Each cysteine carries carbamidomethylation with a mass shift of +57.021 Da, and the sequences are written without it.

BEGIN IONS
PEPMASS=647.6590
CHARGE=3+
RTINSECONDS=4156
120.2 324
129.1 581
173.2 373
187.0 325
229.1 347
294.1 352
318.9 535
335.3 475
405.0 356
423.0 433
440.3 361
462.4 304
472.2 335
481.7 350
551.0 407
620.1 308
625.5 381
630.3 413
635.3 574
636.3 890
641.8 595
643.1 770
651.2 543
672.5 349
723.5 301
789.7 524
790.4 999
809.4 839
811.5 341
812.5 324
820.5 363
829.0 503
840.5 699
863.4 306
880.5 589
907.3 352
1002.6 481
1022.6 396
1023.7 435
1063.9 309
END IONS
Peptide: AGSFDVDKVAAASADIEFK, very strong, 99%
Modifications: none; Chemical formula: C86H133N21O30; Error: +1.3 ppm; Matched intensity: 36%; Bond coverage: 10 of 18; Stretches of unproven order: A1-G2, D5-D7, S13-A14, D15-E17, F18-K19
Marked peaks: y2 +FK at 294.1, y5 +DIE at 651.2, y7 +SA at 809.4, y8 +A at 880.5, y10 +AA at 1022.6, y12 2+ +KV at 625.5, y15 2+ +DVD at 790.4, y16 2+ +F at 863.4, y17 2+ +S at 907.3, b2 +AG at 129.1, b8 at 820.5, precursor-H2O 3+ at 641.8, F immonium at 120.2

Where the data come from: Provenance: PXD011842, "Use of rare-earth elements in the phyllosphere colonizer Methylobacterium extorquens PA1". This one is from Methylorubrum extorquens PA1. The sample: strain: PA1; material: bacterial cells; setting: in planta (Arabidopsis thaliana phyllosphere). Proteolysis: trypsin. Spectra were acquired by HCD fragmentation; the instrument was Orbitrap Fusion. Fragment m/z values are accurate only to about 0.5.